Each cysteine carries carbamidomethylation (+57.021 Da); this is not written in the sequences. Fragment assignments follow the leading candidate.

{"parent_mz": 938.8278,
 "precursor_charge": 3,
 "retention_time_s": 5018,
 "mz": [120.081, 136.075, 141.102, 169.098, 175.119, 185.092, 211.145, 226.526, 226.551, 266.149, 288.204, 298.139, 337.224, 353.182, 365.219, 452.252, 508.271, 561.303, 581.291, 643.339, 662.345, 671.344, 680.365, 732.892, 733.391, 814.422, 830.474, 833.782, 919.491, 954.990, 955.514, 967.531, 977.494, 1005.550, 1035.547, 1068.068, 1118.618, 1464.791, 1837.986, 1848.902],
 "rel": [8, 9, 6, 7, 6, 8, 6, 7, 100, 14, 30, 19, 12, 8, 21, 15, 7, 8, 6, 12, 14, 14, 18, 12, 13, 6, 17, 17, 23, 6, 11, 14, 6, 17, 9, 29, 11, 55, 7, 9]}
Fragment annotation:
175.119  y1 +R
288.204  y2 +L
561.303  y5 +GTD
830.474  y8 +GIV
967.531  y9 +H
1464.791  y14
732.892  y14(2+)
814.422  y15(2+) +Y
1837.986  y17 +PL
919.491  y17(2+)
1068.068  y20(2+) +PEA
833.782  y24(3+)
581.291  b6
680.365  b7 +V
977.494  b10 +PEA
643.339  y6-NH3
298.139  b3-H2O
662.345  b7-H2O
141.102  int(PA-CO)
169.098  int(PA)
185.092  int(SP)
211.145  int(PL)
266.149  int(PPA)
353.182  int(SPPA)
365.219  int(PPAV)
671.344  int(PEAPLY)
136.075  imm(Y)
733.391  y14(2+) 13C
Candidate: EVSPPAVPEAPLYPASELHGIVGTDLR (0.90)
Mods: none
Chemical formula: C127H200N32O40
Explained intensity: 66%
Protein match: methylcrotonoyl-CoA carboxylase (FOMPIDRAFT_1117366, S8ECY5)
Protein positions: 303-329
Residues whose order the peaks leave open: E1-S3, P4-A6, P8-A10, P11-L12, P14-L18, G20-V22, G23-D25

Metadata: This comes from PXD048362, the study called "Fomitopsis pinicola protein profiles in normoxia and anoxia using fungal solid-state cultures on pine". The sample is from Fomitopsis pinicola. The proteins had been digested by trypsin. Data acquired on Orbitrap Exploris 480.